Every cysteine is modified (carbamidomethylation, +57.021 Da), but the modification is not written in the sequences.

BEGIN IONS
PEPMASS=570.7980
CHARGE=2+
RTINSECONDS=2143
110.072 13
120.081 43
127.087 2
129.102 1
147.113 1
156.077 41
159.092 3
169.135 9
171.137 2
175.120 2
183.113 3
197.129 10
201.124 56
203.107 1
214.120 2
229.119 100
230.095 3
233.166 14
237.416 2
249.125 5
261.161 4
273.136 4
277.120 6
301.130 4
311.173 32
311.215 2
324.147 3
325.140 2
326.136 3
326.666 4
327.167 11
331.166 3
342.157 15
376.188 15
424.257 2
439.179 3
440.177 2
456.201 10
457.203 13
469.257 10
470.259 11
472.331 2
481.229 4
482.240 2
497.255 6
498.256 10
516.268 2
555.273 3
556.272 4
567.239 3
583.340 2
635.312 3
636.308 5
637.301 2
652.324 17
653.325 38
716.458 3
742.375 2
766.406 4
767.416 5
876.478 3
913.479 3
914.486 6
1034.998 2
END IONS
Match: VEFLPVNWH (0.99)
PTMs: none; Elemental formula: C56H77N13O13; Precursor mass error: +4.4 ppm; Bond coverage: 7 of 8; Order not fixed by the main ion series: V1-E2
Identified fragments:
m/z 110.07: H immonium
m/z 120.08: F immonium
m/z 156.08: y1
m/z 159.09: W immonium
m/z 169.14: internal-PV-CO
m/z 197.13: internal-PV
m/z 201.12: a2
m/z 214.12: internal-VN
m/z 229.12: b2
m/z 233.17: internal-FL-CO
m/z 249.13: internal-EF-CO
m/z 261.16: internal-FL
m/z 273.14: internal-NW-CO
m/z 277.12: internal-EF
m/z 301.13: internal-NW
m/z 311.17: internal-PVN
m/z 324.15: y2-H2O
m/z 326.67: y5++
m/z 342.16: y2
m/z 376.19: b3
m/z 424.26: internal-LPVN
m/z 439.18: y3-NH3
m/z 456.20: y3
m/z 497.26: internal-PVNW
m/z 555.27: y4
m/z 652.32: y5

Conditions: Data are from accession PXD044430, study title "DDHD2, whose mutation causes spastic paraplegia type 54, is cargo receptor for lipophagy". This one is from Homo sapiens. Sample details: strain: 293T; material: cell lysate; genotype: FLAG-DDHD2 overexpression; treatment: oleic acid; extract: anti-FLAG immunoprecipitation. The protease here was trypsin. Acquisition details: instrument Orbitrap Fusion Lumos, fragmentation HCD.